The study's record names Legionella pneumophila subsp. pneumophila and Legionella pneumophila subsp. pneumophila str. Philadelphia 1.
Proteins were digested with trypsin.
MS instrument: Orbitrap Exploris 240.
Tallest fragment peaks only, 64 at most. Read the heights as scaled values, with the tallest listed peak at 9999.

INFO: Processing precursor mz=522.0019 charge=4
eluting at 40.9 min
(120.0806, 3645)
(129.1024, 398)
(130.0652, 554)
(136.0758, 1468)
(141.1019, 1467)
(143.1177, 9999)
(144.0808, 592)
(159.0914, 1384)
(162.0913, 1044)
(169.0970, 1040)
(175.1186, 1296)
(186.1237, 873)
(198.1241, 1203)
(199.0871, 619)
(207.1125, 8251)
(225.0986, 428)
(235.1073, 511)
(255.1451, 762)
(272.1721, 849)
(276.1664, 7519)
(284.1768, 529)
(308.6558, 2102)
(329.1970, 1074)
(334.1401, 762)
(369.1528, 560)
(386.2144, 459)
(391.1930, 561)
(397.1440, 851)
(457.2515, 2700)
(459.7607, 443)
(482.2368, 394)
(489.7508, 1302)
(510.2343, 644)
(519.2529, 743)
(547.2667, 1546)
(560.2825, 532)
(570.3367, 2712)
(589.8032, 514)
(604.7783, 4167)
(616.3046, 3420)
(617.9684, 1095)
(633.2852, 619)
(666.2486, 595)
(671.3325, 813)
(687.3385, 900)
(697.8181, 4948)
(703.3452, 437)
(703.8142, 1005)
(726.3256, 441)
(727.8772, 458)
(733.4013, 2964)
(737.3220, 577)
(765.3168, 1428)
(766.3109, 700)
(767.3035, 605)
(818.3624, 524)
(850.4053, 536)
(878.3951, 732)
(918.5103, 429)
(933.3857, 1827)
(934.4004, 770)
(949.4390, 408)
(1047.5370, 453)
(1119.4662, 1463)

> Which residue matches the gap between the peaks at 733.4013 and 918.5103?
The observed gap, 185.1090, agrees with the residue mass of lysine (K) with carbamidomethylation, 185.1164.

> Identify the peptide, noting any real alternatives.
- SFGDSHIYMEK(cam)YIANPR 0.90

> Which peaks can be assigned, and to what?
120.0806,imm F
136.0758,imm Y
175.1186,y1
207.1125,a2
235.1073,b2
255.1451,y2-NH3
272.1721,y2
386.2144,y3
397.1440,internal-GDSH
457.2515,y4
459.7607,y7++
560.2825,y13+++
570.3367,y5
589.8032,y9++
671.3325,y10++
726.3256,b7-H2O
727.8772,y11++
733.4013,y6
918.5103,y7

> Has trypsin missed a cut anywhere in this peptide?
Missed cleavages: none.

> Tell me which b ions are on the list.
b2.

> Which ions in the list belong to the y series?
y1, y2, y3, y4, y5, y6, y7, y9, y10, y11 and y13.